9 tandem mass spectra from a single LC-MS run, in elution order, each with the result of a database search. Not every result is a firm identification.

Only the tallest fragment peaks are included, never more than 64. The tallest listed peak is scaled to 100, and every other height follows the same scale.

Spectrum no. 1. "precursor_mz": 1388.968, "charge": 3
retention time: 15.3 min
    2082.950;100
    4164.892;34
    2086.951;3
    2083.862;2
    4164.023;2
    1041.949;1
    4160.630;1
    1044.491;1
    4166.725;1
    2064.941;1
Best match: C[+57.0215]QKVFMLLEQSGC[+57.0215]EPQFLFENDFEYYIEGALTMK (prob. 60%)
What each peak is:
  2064.941 b17-H2O
  2082.950 b17
  4164.892 p

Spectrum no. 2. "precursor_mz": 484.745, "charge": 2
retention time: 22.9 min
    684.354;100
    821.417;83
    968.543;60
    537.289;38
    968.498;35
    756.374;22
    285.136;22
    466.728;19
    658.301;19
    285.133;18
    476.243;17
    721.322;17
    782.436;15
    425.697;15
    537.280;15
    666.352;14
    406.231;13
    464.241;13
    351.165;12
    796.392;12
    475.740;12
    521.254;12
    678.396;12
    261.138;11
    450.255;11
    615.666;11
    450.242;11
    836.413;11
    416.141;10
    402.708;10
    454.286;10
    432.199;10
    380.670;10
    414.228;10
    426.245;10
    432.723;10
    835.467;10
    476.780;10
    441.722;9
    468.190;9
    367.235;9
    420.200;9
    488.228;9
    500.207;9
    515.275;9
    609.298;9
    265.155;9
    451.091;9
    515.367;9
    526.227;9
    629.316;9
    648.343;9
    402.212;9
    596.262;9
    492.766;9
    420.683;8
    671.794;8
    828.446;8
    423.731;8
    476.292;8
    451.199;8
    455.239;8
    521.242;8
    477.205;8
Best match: FHFSTTTK (prob. 99%)
Formula: C45H65N11O13
What each peak is:
  285.136 b2
  402.212 y7-H2O++
  432.199 b3
  450.255 y4
  475.740 p-H2O++
  537.289 y5
  666.352 y6-H2O
  684.354 y6
  721.322 b6
  821.417 y7

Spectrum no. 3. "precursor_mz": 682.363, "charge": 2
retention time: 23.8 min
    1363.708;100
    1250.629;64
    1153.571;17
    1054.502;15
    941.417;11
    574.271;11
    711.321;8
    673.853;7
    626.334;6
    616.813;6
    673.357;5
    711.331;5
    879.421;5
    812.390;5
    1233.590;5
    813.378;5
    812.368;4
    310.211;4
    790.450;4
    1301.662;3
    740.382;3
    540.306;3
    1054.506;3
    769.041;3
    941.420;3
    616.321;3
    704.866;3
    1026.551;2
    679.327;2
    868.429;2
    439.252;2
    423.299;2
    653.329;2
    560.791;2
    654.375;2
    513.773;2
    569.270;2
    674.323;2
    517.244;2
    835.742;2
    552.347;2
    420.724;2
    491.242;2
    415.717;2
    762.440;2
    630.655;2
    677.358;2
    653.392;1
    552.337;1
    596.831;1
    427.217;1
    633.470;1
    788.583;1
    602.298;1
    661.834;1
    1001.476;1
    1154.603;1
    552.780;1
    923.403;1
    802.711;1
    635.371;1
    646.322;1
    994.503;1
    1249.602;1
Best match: IPVLETHGNNNR (prob. 99%)
Formula: C57H94N20O19
What each peak is:
  310.211 b3
  423.299 b4
  439.252 PVLE internal
  517.244 y4
  540.306 PVLET internal
  552.337 b5
  574.271 y5
  616.813 y11-H2O++
  635.371 b6-H2O
  653.392 b6
  673.357 p-H2O++
  673.853 p-NH3++
  677.358 PVLETH internal
  711.331 y6
  790.450 b7
  812.368 y7
  923.403 y8-H2O
  941.417 y8
  1054.502 y9
  1153.571 y10
  1233.590 y11-NH3
  1250.629 y11
  1363.708 p

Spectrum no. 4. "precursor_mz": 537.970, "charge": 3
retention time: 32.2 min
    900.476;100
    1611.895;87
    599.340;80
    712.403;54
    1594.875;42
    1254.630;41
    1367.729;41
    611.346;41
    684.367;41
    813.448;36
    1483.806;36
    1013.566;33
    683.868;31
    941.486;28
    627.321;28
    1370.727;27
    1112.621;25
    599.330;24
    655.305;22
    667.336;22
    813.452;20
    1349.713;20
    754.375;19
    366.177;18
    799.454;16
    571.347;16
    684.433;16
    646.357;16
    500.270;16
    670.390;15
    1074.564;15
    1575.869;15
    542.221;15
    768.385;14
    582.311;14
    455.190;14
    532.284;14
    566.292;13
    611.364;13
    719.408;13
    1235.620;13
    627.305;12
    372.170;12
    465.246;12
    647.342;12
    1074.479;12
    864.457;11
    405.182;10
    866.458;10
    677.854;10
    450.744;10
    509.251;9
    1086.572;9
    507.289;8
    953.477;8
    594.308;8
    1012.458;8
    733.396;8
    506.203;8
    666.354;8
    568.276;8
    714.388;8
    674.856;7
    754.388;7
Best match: KIEEVLSTTHDLVK (prob. 99%)
Formula: C71H122N18O24
What each peak is:
  366.177 HDL internal
  450.744 y8++
  455.190 TTHD internal
  465.246 HDLV internal
  500.270 b4
  507.289 y9++
  532.284 p-NH3+++
  571.347 a5
  582.311 b5-NH3
  599.340 b5
  611.346 y5
  627.321 b11++
  674.856 b12-H2O++
  683.868 b12++
  684.367 b12++ iso1
  712.403 y6
  733.396 b13++
  799.454 b7
  813.448 y7
  900.476 y8
  1013.566 y9
  1112.621 y10
  1235.620 b11-H2O
  1349.713 b12-NH3
  1370.727 y12
  1483.806 y13
  1611.895 p

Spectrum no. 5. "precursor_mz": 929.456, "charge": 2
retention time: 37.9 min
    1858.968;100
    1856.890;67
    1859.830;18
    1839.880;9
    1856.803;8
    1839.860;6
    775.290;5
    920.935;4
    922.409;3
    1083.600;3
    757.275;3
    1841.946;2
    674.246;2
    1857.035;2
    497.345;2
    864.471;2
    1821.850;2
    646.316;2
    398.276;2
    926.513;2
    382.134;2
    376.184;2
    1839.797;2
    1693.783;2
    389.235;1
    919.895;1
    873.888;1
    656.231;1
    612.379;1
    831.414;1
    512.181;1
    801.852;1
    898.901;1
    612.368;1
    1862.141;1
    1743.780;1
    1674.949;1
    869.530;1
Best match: EHDEYTPDAQAIVELK (prob. 90%)
Formula: C81H124N20O30
What each peak is:
  382.134 b3
  389.235 y3
  656.231 b5-H2O
  674.246 b5
  757.275 b6-H2O
  775.290 b6
  920.935 p-NH3++
  1083.600 y10
  1693.783 b15-H2O

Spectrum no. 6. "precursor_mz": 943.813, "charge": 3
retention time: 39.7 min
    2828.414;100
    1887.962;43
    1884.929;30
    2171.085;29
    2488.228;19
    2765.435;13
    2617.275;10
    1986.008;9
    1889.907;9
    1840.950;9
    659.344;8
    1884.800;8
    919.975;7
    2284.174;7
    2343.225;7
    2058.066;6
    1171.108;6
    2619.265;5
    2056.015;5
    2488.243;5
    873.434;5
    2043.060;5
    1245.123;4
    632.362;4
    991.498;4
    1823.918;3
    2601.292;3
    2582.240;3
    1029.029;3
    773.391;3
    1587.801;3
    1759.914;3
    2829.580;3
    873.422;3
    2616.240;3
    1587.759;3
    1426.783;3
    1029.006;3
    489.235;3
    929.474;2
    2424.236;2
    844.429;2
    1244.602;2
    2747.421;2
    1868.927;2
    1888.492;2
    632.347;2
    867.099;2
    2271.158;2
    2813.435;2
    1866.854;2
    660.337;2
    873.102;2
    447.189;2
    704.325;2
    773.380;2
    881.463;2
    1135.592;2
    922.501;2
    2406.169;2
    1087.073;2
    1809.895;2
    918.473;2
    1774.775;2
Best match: LVEM[+15.9949]GINAFPADEYKITDTTESIKK (prob. 90%)
Formula: C125H201N29O43S
What each peak is:
  447.189 EM[+15.9949]GI internal
  489.235 b4
  632.362 y11++
  659.344 b6
  704.325 PADEYK internal
  773.391 b7
  844.429 b8
  873.102 y23+++
  873.434 y23+++ iso1
  919.975 y16++
  991.498 b9
  1029.029 y18++
  1171.108 y21++
  1426.783 y12
  1986.008 y17
  2171.085 y19
  2284.174 y20
  2424.236 y22-CH4SO
  2488.228 y22
  2617.275 y23

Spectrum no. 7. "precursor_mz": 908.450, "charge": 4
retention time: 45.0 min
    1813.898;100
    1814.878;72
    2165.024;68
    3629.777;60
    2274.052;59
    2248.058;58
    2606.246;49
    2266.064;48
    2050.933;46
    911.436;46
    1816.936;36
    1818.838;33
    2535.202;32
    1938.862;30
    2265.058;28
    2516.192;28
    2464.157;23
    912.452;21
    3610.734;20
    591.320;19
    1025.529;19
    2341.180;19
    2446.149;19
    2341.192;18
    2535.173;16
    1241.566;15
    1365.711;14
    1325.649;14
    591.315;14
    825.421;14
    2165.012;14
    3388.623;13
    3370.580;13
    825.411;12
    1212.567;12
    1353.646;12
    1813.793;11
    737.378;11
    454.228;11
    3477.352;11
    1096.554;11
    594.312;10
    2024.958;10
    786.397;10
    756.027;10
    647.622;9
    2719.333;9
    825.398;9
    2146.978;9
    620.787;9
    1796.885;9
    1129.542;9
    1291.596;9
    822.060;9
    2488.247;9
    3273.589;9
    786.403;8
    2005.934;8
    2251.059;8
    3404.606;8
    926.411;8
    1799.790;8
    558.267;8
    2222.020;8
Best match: NKDGSVGYNAHFPQNDHGIITPTAALSSFPYSPK (prob. 90%)
Formula: C163H240N44O51
What each peak is:
  591.315 y5
  756.027 b21+++
  822.060 b23+++
  825.411 y7
  912.452 y8
  1025.529 y9
  1096.554 y10
  1365.711 y13
  1938.862 b18
  2146.978 b20-H2O
  2165.012 b20
  2248.058 b21-H2O
  2266.064 b21
  2341.180 y22
  2446.149 b23-H2O
  2464.157 b23
  2488.247 y23
  2535.202 b24
  2606.246 b25
  2719.333 b26
  3273.589 y31
  3370.580 b32-NH3
  3388.623 y32

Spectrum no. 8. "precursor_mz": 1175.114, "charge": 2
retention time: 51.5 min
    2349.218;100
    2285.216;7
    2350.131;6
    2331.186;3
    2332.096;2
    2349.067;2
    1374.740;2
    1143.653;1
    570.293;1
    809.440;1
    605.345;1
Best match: M[+15.9949]TSAQVVELGLNDEKIMSLVR (prob. 60%)
What each peak is:
  605.345 y5
  1374.740 y12
  2349.218 p

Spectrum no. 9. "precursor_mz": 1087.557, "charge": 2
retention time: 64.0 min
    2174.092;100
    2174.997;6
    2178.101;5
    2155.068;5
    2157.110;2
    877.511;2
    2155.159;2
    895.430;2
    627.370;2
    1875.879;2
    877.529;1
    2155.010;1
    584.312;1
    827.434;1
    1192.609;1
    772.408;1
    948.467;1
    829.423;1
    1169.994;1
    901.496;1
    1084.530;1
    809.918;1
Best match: GTEIILHIAEDSTEFLEEK (prob. 60%)
What each peak is:
  627.370 b6
  877.511 b8
  895.430 y7
  1192.609 b11
  2174.092 p

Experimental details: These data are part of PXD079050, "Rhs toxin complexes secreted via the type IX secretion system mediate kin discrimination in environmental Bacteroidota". The sample was taken from Chryseobacterium nematophagum. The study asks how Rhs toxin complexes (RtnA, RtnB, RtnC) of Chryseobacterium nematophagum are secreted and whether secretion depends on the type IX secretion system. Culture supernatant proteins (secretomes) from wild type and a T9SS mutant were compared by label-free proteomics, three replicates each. Sample details: material: culture supernatant (secreted proteins); time: overnight culture; extract: TCA precipitation. For digestion, trypsin was used. The mass spectrometer used for acquisition was timsTOF HT.